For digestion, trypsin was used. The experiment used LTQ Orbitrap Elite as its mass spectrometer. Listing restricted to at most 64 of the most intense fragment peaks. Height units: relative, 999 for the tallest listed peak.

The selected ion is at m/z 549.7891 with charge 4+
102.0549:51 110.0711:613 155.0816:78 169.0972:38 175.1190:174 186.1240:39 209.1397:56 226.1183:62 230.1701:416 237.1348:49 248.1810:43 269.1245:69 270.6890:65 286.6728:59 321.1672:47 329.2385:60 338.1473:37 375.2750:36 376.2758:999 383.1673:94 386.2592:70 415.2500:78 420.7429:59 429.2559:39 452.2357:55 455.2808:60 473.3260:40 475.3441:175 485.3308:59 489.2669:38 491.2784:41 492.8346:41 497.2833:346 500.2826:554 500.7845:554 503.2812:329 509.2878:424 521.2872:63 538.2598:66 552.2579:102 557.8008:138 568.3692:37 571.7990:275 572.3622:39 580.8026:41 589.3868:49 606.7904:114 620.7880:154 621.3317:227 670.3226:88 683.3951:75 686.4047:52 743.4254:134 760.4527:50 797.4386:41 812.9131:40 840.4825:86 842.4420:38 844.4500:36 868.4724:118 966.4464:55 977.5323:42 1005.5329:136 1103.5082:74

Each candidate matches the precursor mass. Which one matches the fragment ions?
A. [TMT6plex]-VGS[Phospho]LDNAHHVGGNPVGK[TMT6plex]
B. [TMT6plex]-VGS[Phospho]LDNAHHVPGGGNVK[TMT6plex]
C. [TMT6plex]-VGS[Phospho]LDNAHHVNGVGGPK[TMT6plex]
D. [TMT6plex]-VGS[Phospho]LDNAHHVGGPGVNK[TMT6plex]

Best fit: B
How many b and y ions does each candidate match? 9 for A, 12 for B, 10 for C and 10 for D.

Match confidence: near certain, 99%
Fragment ions: 110.0711 -> H immonium | 155.0816 -> internal PG | 209.1397 -> internal HV-CO | 230.1701 -> whole tag | 237.1348 -> internal HV | 269.1245 -> internal PGGG | 329.2385 -> b1+ | 376.2758 -> y1+ | 383.1673 -> internal PGGGN | 386.2592 -> b2+ | 420.7429 -> y7-NH3++ | 429.2559 -> y7++ | 455.2808 -> b3-H3PO4+ | 475.3441 -> y2+ | 552.2579 -> b8++ | 568.3692 -> b4-H3PO4+ | 571.7990 -> b9-H3PO4++ | 572.3622 -> y3-NH3+ | 589.3868 -> y3+ | 620.7880 -> b9++ | 621.3317 -> b10-H3PO4++ | 670.3226 -> b10++ | 683.3951 -> b5-H3PO4+ | 686.4047 -> y5-NH3+ | 743.4254 -> y6-NH3+ | 760.4527 -> y6+ | 797.4386 -> b6-H3PO4+ | 840.4825 -> y7-NH3+ | 868.4724 -> b7-H3PO4+ | 966.4464 -> b7+ | 1005.5329 -> b8-H3PO4+ | 1103.5082 -> b8+